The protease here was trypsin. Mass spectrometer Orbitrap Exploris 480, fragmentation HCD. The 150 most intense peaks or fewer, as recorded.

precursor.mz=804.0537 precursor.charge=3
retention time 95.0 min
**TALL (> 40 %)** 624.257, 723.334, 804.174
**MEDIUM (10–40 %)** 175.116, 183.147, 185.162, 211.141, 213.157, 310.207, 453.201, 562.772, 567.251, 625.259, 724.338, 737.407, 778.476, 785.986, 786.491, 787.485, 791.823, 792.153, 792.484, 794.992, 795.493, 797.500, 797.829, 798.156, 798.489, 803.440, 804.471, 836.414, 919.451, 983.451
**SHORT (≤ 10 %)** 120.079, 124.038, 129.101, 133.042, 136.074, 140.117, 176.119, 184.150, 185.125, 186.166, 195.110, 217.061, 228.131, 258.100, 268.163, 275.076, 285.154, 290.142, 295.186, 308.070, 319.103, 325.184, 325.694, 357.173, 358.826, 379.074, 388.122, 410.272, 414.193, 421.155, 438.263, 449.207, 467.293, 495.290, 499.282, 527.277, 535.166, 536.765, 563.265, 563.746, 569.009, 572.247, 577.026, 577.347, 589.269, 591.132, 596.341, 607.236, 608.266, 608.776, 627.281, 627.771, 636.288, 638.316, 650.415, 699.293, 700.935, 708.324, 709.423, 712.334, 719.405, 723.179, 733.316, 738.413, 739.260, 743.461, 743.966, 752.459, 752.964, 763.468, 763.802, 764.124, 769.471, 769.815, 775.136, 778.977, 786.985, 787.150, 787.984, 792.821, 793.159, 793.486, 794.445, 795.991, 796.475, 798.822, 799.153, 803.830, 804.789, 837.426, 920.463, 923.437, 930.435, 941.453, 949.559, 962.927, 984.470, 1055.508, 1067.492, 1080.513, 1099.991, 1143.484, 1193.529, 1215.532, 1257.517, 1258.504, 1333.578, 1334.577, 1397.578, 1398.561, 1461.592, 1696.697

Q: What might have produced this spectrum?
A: VLPIGGLGEIGM(+15.99)NC(+57.02)M(+15.99)LVGNYDR - very strong, 99%

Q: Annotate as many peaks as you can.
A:
imm(C(cam)) 133.042
imm(Y) 136.074
y1 175.116
y1 M+1 176.119
a2 185.162
a2 M+1 186.166
b2 213.157
internal IGG 228.131
internal PIG 268.163
internal GGLG 285.154
y2 290.142
b3 310.207
internal GM(+15.99)N 319.103
internal PIGG 325.184
internal GLGE 357.173
internal C(+57.02)M(+15.99)L 421.155
internal PIGGL 438.263
y3 453.201
internal PIGGLG 495.290
y4 567.251
y9++ 572.247
y5-NH3 607.236
y5 624.257
y5 M+1 625.259
b7 650.415
y6 723.334
y6 M+1 724.338
y7 836.414
y8-CH4SO 919.451
b10 949.559
y8 983.451
y9 1143.484
y10-CH4SO 1193.529
y10 1257.517
y12-CH4SO 1397.578
y12 1461.592

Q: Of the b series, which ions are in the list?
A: b2, b3, b7 and b10.

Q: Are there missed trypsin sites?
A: Missed cleavages: none.

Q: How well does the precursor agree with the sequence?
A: Taking 804.0570 as the calculated m/z, the error equals -4.1 ppm.

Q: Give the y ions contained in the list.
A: y1, y2, y3, y4, y5, y6, y7, y8, y9, y10 and y12.